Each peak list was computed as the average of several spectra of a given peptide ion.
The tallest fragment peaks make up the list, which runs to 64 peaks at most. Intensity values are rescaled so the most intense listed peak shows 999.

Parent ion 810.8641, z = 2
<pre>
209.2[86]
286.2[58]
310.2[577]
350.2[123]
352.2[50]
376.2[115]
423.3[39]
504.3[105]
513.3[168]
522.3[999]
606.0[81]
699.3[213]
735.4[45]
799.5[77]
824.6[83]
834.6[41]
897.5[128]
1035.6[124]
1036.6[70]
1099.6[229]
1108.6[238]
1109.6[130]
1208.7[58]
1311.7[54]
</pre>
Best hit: M(ox)EHVDAVVSDPDYK (90%)
PTMs: oxidation on M1; Chemical formula: C69H105N17O26S; Calculated mass: 1619.7137 Da; Order not fixed by the main ion series: M1-V4, D5-A6, S9-D10, P11-D12, Y13-K14
Fragment assignments:
| m/z | ion |
|---|---|
| 310.2 | y2 |
| 504.3 | y4-H2O |
| 513.3 | b4 |
| 522.3 | y4 |
| 699.3 | b6 |
| 897.5 | b8 |
| 1099.6 | b10 |
| 1108.6 | y10 |
| 1109.6 | y10 isotope |
| 1311.7 | b12 |

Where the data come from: Organism of origin: Zea mays. Which fragmentation method? HCD. Low-resolution MS/MS; allow 0.5 m/z on fragment masses.